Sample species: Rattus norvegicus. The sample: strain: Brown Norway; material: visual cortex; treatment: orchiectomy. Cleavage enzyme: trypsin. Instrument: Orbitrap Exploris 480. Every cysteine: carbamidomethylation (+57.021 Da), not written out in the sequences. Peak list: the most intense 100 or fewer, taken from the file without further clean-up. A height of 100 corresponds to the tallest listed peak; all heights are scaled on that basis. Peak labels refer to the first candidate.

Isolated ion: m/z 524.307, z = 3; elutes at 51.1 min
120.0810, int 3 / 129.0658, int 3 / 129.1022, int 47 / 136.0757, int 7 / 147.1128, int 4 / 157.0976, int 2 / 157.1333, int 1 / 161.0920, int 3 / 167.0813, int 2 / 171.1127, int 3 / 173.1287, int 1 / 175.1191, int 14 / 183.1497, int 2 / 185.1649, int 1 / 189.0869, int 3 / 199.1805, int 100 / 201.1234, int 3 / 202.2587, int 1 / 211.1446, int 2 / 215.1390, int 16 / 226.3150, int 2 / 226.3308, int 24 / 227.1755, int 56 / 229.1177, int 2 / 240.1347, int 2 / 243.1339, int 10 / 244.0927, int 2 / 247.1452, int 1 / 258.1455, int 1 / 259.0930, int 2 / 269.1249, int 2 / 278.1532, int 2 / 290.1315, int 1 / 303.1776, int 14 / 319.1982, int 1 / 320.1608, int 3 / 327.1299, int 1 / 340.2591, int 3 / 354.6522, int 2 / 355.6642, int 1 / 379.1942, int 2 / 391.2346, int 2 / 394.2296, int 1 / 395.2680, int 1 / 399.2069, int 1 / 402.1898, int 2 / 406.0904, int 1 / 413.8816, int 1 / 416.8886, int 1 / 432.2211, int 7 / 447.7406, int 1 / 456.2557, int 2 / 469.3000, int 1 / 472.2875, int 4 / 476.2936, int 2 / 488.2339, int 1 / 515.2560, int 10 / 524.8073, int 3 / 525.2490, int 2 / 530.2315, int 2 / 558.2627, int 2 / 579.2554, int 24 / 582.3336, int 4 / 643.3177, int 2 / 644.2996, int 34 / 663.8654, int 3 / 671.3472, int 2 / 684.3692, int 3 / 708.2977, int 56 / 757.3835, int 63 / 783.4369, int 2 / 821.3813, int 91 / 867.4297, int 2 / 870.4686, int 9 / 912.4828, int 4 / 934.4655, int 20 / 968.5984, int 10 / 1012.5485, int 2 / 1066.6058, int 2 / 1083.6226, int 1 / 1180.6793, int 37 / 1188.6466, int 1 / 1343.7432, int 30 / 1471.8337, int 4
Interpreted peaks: 175.1191 y1; 472.2875 y4; 968.5984 y8; 1083.6226 y9; 1180.6793 y10; 394.2296 y10+++; 1343.7432 y11; 1471.8337 y12; 391.2346 b3; 476.2936 y8-NH3++; 1066.6058 y9-NH3; 582.3336 y10-NH3++; 663.8654 y11-NH3++; 211.1446 b2-NH3; 136.0757 Imm-Y
Suggested sequence: VKYPDNLLRPLSR, confident
PTMs: none
Monoisotopic mass: 1569.8991 Da
Stretches of unproven order: N6-R9, P10-S12
Probable co-eluting peptide: LLIEM[Oxidation]EQR, 2+, precursor 524.28. Ions: 227.1755 b2; 303.1776 y2; 340.2591 b3; 432.2211 y3; 469.3000 b4; 579.2554 y4; 708.2977 y5; 821.3813 y6; 934.4655 y7